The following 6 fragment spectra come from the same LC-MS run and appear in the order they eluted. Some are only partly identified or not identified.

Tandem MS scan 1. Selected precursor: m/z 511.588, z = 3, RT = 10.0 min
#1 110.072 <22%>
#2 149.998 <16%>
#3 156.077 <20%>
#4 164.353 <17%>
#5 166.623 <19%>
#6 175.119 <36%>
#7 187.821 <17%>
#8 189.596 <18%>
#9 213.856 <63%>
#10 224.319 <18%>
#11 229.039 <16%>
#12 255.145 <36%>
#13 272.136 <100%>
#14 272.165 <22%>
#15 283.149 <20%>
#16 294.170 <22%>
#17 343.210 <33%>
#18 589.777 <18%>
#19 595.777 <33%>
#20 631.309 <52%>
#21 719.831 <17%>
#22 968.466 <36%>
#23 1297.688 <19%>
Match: RDHRPPCAQEAPR (confidence 0.65)
Fragment ions:
Imm-H	110.072
y1	175.119
y2-NH3	255.145
b2	272.136
b4^2+	283.149
int HR	294.170
y3	343.210
b10^2+	595.777
y11^2+	631.309
y9	968.466

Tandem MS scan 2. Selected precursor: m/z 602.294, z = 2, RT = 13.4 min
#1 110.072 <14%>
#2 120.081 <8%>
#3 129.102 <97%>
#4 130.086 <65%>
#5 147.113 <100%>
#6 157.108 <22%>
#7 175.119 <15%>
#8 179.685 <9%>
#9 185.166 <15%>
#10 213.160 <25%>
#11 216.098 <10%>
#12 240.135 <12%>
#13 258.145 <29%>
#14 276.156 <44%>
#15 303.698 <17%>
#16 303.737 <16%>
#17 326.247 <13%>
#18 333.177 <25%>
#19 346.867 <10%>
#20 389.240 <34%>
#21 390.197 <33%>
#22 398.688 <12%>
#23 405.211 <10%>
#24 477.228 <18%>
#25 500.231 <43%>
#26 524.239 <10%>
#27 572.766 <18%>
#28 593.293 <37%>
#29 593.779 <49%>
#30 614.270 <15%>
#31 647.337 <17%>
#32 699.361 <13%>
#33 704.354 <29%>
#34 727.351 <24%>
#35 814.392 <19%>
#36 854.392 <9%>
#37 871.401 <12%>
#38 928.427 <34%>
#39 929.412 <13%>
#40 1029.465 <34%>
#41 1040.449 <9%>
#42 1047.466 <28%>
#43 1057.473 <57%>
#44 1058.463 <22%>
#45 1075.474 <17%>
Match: RPMDNLSGGEK (confidence 0.99)
Fragment ions:
y1-H2O	129.102
y1-NH3	130.086
y1	147.113
y2-H2O	258.145
y2	276.156
y3	333.177
y4	390.197
b7-H2O^2+	398.688
y5	477.228
b4	500.231
y10^2+	524.239
parent-H2O^2+	593.293
parent-NH3^2+	593.779
b5	614.270
a6	699.361
y7	704.354
b6	727.351
b7	814.392
b8-NH3	854.392
b8	871.401
b9	928.427
y10-H2O	1029.465
b10-NH3	1040.449
y10	1047.466
b10	1057.473

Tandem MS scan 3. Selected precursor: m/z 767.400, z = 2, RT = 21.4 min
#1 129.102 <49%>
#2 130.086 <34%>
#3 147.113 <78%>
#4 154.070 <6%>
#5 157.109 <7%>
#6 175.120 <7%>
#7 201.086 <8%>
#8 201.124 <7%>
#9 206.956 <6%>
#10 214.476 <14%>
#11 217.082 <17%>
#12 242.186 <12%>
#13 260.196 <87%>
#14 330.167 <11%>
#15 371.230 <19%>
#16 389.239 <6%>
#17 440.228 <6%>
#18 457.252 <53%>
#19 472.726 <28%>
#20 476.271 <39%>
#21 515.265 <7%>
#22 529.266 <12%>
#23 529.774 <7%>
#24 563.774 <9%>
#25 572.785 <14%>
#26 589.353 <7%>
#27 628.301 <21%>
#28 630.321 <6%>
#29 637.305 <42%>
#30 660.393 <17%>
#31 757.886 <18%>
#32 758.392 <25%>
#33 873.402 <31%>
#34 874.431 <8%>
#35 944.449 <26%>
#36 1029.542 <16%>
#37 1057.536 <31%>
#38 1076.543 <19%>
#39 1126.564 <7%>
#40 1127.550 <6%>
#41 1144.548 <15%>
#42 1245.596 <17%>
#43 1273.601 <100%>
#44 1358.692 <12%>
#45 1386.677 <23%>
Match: RKGDSEAEALSEIK via the M+1 peak (confidence 0.99)
Fragment ions:
y1-H2O	129.102
y1-NH3	130.086
y1	147.113
int EA	201.086
int LS	201.124
int SE	217.082
y2-H2O	242.186
y2	260.196
int LSE	330.167
y3-H2O	371.230
y3	389.239
b4-NH3	440.228
b4	457.252
b9^2+	472.726
y4	476.271
b10^2+	529.266
y10-H2O^2+	529.774
b11-H2O^2+	563.774
b11^2+	572.785
y5	589.353
b12-H2O^2+	628.301
b12^2+	637.305
y6	660.393
parent-H2O^2+	757.886
parent-NH3^2+	758.392
b8	873.402
b9	944.449
b10	1057.536
y10	1076.543
b11-H2O	1126.564
b11	1144.548
b12	1273.601
y13-H2O	1358.692
b13	1386.677

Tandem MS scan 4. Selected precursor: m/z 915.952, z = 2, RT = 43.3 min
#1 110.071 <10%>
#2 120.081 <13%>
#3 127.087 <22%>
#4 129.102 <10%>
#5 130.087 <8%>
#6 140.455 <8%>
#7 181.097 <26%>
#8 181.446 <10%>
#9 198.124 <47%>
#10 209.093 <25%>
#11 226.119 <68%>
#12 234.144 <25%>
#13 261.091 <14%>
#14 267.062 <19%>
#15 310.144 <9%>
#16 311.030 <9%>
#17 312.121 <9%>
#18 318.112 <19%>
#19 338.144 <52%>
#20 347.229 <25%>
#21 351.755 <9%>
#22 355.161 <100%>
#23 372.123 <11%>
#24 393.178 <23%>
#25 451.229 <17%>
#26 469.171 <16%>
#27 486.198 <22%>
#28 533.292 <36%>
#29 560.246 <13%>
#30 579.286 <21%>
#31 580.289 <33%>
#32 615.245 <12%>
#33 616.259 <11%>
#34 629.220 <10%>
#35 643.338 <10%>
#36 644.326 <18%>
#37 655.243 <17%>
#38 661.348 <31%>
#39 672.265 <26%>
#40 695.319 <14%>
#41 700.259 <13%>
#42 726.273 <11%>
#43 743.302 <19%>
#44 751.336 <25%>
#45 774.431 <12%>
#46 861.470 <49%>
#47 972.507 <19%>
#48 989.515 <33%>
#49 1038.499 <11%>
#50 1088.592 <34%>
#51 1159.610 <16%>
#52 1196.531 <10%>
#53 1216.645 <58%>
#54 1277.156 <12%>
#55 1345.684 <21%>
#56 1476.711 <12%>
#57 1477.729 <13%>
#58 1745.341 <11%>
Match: (+26)-QAEMEGAVQSIQGELSK (confidence 0.85)
Fragment ions:
a1	127.087
y1-H2O	129.102
y1-NH3	130.087
a2	198.124
b2-NH3	209.093
b2	226.119
y2	234.144
int EM	261.091
int MEG	318.112
y3	347.229
b3	355.161
b4-NH3	469.171
b4	486.198
y5	533.292
b5	615.245
y6-H2O	643.338
y6-NH3	644.326
b6-NH3	655.243
y6	661.348
b6	672.265
b7-NH3	726.273
b7	743.302
y7	774.431
y8	861.470
y9-NH3	972.507
y9	989.515
y10	1088.592
y11	1159.610
y12	1216.645
y13	1345.684
y14	1476.711

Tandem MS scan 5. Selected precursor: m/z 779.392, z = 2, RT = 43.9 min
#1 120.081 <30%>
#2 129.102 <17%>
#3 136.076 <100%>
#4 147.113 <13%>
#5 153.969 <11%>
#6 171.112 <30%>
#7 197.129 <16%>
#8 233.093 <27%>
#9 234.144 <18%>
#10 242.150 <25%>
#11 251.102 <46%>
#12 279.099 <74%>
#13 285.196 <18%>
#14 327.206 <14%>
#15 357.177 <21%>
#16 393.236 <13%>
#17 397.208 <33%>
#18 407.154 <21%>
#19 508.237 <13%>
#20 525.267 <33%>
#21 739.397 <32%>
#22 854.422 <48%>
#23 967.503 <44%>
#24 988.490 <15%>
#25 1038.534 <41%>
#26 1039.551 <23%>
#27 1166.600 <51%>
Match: YDIGAALDTIQYSK (confidence 0.99)
Fragment ions:
y1-H2O	129.102
Imm-Y	136.076
y1	147.113
int IG	171.112
y2	234.144
int IQ	242.150
a2	251.102
b2	279.099
int DIGA	357.177
y3	397.208
y4-NH3	508.237
y4	525.267
y6	739.397
y7	854.422
y8	967.503
y9	1038.534
y11	1166.600

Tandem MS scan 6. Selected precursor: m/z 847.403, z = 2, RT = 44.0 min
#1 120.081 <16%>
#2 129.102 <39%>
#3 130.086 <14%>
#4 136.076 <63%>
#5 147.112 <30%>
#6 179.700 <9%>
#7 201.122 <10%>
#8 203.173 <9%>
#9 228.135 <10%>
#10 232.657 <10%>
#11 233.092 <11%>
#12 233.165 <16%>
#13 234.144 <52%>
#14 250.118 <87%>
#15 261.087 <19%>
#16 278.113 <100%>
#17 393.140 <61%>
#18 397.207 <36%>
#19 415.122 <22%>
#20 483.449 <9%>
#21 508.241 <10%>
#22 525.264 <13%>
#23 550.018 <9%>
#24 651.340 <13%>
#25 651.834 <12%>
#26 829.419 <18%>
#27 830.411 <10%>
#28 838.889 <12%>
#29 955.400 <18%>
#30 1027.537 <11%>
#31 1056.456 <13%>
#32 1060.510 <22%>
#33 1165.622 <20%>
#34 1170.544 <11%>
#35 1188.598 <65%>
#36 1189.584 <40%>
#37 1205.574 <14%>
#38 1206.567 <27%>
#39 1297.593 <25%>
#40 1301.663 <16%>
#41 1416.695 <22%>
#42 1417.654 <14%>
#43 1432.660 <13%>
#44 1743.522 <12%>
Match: NYDIGAALDTIQYSK, carrying a sodium ion in place of a proton (+21.982 Da) at an undetermined site (confidence 0.90)
Fragment ions:
y1-H2O	129.102
y1-NH3	130.086
Imm-Y	136.076
y1	147.112
y2	234.144
a2	250.118
b2-NH3	261.087
b2	278.113
b3	393.140
y3	397.207
y4-NH3	508.241
y4	525.264
y12^2+	651.340
parent-NH3^2+	838.889
b9	955.400
b10	1056.456
b12	1297.593
y12	1301.663
y13	1416.695

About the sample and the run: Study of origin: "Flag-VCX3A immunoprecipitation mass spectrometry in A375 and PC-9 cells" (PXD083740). organism=Homo sapiens. The study identifies proteins associated with VCX3A in the nuclei of A375 melanoma and PC-9 lung adenocarcinoma cells. Cells carrying a doxycycline-inducible 3xFlag-VCX3A construct were grown with or without doxycycline, and the uninduced samples served as matched anti-Flag immunoprecipitation controls. Sample details: material: nuclear extract; genotype: doxycycline-inducible 3xFlag-VCX3A; extract: anti-Flag immunoprecipitate. Enzyme used for proteolysis: trypsin. The instrument in this experiment was Q Exactive HF; ions were fragmented by HCD.